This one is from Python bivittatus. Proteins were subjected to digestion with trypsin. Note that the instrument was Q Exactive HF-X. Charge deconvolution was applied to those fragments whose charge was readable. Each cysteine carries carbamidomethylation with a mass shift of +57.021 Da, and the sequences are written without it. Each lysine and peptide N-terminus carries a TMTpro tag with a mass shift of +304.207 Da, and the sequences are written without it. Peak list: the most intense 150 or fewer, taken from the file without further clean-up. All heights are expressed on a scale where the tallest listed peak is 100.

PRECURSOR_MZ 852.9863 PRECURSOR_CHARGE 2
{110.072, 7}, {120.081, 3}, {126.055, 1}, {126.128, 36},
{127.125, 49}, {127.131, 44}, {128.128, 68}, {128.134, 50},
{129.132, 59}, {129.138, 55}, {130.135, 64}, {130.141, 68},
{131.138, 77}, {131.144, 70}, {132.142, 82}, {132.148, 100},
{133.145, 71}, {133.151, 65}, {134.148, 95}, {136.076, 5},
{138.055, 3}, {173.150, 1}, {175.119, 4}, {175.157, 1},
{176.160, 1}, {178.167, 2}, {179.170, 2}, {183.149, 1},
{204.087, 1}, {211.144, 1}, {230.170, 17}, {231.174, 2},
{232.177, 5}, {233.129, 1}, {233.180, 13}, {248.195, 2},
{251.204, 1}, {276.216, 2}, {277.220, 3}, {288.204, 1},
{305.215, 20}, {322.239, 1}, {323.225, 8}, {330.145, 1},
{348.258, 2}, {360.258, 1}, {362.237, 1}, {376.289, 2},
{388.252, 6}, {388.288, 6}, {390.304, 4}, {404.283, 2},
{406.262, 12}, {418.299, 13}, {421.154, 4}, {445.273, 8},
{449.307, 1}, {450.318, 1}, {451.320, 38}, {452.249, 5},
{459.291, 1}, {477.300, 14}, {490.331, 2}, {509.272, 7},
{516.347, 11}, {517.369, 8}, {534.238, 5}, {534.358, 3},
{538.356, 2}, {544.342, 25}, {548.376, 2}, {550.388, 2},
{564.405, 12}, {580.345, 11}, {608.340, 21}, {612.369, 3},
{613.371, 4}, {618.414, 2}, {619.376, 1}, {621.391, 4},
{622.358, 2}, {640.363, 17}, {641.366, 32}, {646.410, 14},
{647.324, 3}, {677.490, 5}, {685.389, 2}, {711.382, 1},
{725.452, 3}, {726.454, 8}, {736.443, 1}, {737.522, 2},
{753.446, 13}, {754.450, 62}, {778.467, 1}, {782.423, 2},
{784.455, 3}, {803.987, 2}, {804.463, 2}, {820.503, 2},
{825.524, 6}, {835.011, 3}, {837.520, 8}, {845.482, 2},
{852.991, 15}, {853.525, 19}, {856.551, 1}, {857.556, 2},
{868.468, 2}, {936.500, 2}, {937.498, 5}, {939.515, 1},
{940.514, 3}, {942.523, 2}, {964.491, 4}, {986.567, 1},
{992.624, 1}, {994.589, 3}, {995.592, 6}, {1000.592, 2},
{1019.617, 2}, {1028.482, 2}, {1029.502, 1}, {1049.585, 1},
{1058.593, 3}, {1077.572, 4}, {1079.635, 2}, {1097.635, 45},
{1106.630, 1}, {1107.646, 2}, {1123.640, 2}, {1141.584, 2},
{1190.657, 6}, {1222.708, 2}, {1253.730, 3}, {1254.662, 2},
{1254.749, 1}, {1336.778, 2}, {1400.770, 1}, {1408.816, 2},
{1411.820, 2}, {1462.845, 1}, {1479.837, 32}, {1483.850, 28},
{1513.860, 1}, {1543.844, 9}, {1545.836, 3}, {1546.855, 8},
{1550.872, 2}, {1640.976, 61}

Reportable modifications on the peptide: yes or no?
Yes: oxidation on M1.

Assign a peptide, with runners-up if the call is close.
M(ox)GVPYCIIK
Confidence: 99%
Other possibilities: nothing close

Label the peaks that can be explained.
126.13 [tag reporter] | 127.13 [tag reporter] | 127.13 [tag reporter] | 128.13 [tag reporter] | 128.13 [tag reporter] | 129.13 [tag reporter] | 129.14 [tag reporter] | 130.14 [tag reporter] | 130.14 [tag reporter] | 131.14 [tag reporter] | 131.14 [tag reporter] | 132.14 [tag reporter] | 132.15 [tag reporter] | 133.15 [tag reporter] | 133.15 [tag reporter] | 134.15 [tag reporter] | 136.08 [imm Y] | 305.22 [intact tag] | 421.15 [int. PYC] | 445.27 [b(2)-CH4SO] | 451.32 [y(1)] | 452.25 [b(1)] | 509.27 [b(2)] | 534.24 [int. PYCI] | 544.34 [b(3)-CH4SO] | 564.41 [y(2)] | 580.35 [a(3)] | 608.34 [b(3)] | 647.32 [int. PYCII] | 677.49 [y(3)] | 804.46 [b(5)-CH4SO] | 820.50 [y(4)-NH3] | 837.52 [y(4)] | 852.99 [precursor^2] | 964.49 [b(6)-CH4SO] | 1000.59 [y(5)] | 1028.48 [b(6)] | 1077.57 [b(7)-CH4SO] | 1097.64 [y(6)] | 1141.58 [b(7)] | 1190.66 [b(8)-CH4SO] | 1253.73 [y(8)] | 1254.66 [b(8)]

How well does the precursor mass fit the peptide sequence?
A theoretical m/z of 852.9873 puts the error at -1.1 ppm.

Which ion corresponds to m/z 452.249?
The signal at m/z 452.249 corresponds to b(1), namely the first residue (M), charge 1+.

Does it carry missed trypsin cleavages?
Count: 0.

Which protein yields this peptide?
60S ribosomal protein L7a (RPL7A, A0A9F3VZU9), residues 184 to 192.